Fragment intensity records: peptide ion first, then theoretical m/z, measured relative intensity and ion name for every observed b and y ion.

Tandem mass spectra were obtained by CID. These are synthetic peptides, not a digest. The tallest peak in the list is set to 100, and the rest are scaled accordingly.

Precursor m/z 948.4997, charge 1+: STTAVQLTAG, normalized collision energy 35
<peaks>
460.240:3 = b_5
489.267:8 = y_5
588.335:6 = y_6
659.372:2 = y_7
701.383:31 = b_7
760.420:6 = y_8
802.430:53 = b_8
873.468:100 = b_9
</peaks>

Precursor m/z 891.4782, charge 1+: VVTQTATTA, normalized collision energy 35
<peaks>
428.250:5 = b_4
464.235:3 = y_5
529.298:8 = b_5
592.294:5 = y_6
600.335:44 = b_6
693.341:21 = y_7
701.383:44 = b_7
792.410:2 = y_8
802.430:100 = b_8
</peaks>

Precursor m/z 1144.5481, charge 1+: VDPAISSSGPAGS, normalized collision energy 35
<peaks>
388.183:3 = y_5
475.215:5 = y_6
496.277:2 = b_5
562.247:24 = y_7
583.309:6 = b_6
649.279:38 = y_8
670.341:9 = b_7
757.373:31 = b_8
762.363:19 = y_9
814.394:48 = b_9
911.447:3 = b_10
930.453:100 = y_11
982.484:56 = b_11
1039.505:55 = b_12
</peaks>

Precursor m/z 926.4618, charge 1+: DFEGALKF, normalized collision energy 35
<peaks>
294.181:9 = y_2
407.265:19 = y_3
449.167:6 = b_4
478.302:6 = y_4
520.204:100 = b_5
535.324:39 = y_5
633.288:88 = b_6
664.366:19 = y_6
761.383:47 = b_7
811.435:78 = y_7
</peaks>

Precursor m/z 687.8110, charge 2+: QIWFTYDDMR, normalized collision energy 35
<peaks>
242.150:12 = b_2
306.159:29 = y_2
421.186:8 = y_3
428.229:11 = b_3
474.200:2 = y_7^2+
536.213:36 = y_4
567.240:43 = y_8^2+
575.298:8 = b_4
623.782:3 = y_9^2+
676.345:7 = b_5
699.277:50 = y_5
800.324:100 = y_6
839.409:3 = b_6
947.393:55 = y_7
954.436:3 = b_7
1069.463:13 = b_8
1133.472:71 = y_8
1200.503:2 = b_9
1246.556:2 = y_9
</peaks>

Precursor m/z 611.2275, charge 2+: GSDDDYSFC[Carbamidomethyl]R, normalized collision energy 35
<peaks>
175.119:2 = y_1
260.088:3 = b_3
335.150:23 = y_2
375.115:10 = b_4
481.687:3 = y_7^2+
482.218:42 = y_3
490.142:25 = b_5
539.201:14 = y_8^2+
569.250:100 = y_4
582.717:6 = y_9^2+
653.205:33 = b_6
732.313:54 = y_5
740.237:15 = b_7
847.340:27 = y_6
887.305:8 = b_8
962.367:17 = y_7
1047.336:8 = b_9
1077.394:10 = y_8
</peaks>

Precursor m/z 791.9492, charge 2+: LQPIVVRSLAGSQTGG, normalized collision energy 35
<peaks>
242.150:7 = b_2
362.167:6 = y_4
449.199:4 = y_5
452.287:2 = b_4
506.221:25 = y_6
539.343:1 = b_10^2+
551.355:5 = b_5
566.309:1 = y_12^2+
577.258:29 = y_7
611.369:1 = b_12^2+
650.424:7 = b_6
671.378:100 = y_14^2+
675.399:9 = b_13^2+
690.342:5 = y_8
725.922:30 = b_14^2+
735.407:2 = y_15^2+
754.433:12 = b_15^2+
777.374:10 = y_9
806.525:12 = b_7
893.557:6 = b_8
933.475:14 = y_10
1006.641:44 = b_9
1032.543:16 = y_11
1077.678:86 = b_10
1131.612:12 = y_12
1134.699:12 = b_11
1221.731:22 = b_12
1244.696:2 = y_13
1341.749:50 = y_14
1349.790:5 = b_13
</peaks>

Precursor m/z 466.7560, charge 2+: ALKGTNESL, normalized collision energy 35
<peaks>
185.128:14 = b_2
219.134:36 = y_2
357.693:7 = b_7^2+
370.245:7 = b_4
401.209:100 = b_8^2+
431.237:7 = y_8^2+
585.336:14 = b_6
620.289:21 = y_6
714.378:43 = b_7
748.384:57 = y_7
801.410:50 = b_8
</peaks>

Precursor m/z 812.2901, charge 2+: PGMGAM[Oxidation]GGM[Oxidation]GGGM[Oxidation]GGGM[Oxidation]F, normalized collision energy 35
<peaks>
286.122:2 = b_3
313.122:15 = y_2
343.143:4 = b_4
370.143:9 = y_3
414.181:8 = b_5
427.165:11 = y_4
484.186:43 = y_5
561.216:45 = b_6
618.237:15 = b_7
631.221:23 = y_6
675.259:15 = b_8
688.243:36 = y_7
745.264:43 = y_8
802.286:53 = y_9
822.294:49 = b_9
879.316:25 = b_10
936.337:34 = b_11
949.321:11 = y_10
993.359:17 = b_12
1006.343:21 = y_11
1063.364:62 = y_12
1140.394:100 = b_13
1197.416:26 = b_14
1210.400:17 = y_13
1254.437:30 = b_15
1281.437:9 = y_14
1311.458:25 = b_16
1338.458:9 = y_15
</peaks>

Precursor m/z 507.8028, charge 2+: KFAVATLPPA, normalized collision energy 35
<peaks>
187.108:16 = y_2
284.160:89 = y_3
347.208:1 = b_3
397.245:7 = y_4
414.753:6 = b_8^2+
446.276:14 = b_4
463.279:12 = b_9^2+
498.292:9 = y_5
517.313:5 = b_5
569.329:12 = y_6
618.361:8 = b_6
668.398:1 = y_7
731.445:100 = b_7
828.498:15 = b_8
</peaks>